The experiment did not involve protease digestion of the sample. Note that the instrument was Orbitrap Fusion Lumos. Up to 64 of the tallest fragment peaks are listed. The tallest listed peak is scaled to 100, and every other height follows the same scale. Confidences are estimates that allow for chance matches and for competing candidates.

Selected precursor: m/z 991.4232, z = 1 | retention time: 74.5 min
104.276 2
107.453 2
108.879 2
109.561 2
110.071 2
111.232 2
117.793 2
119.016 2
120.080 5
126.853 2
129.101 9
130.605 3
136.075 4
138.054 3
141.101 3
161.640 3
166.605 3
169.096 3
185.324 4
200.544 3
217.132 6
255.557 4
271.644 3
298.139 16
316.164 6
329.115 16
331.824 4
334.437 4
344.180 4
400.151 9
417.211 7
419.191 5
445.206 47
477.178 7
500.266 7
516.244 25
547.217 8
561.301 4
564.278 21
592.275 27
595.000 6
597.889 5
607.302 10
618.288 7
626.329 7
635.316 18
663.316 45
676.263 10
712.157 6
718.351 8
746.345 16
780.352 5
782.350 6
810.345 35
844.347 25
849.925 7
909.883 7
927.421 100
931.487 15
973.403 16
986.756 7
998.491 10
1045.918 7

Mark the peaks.
imm(F): 120.080
imm(Y): 136.075
a2: 217.132
int(PAE): 298.139
b3: 316.164
y2: 329.115
y3: 400.151
a4: 417.211
int(AEFA): 419.191
b4: 445.206
int(PAEFA): 516.244
y4: 547.217
a5: 564.278
b5: 592.275
a6: 635.316
b6: 663.316
y5: 676.263
b7-CH4SO: 746.345
y7-CH4SO: 780.352
a7: 782.350
b7: 810.345
y7: 844.347
parent-CH4SO: 927.421
parent-H2O: 973.403

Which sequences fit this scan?
FPAEFAM[+15.9949]Y
Conf.: confident, 99%
Lower-ranked matches: none found

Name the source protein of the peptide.
Casein kinase I isoform alpha-like (CSNK1A1L, Q8N752, Homo sapiens), residues 252 to 259; it is shared, with other genes numbering 1.

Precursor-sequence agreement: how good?
The m/z calculates to 991.4230, so the error is +0.2 ppm.

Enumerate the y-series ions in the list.
y2, y3, y4, y5 and y7.

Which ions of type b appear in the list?
b3, b4, b5, b6 and b7.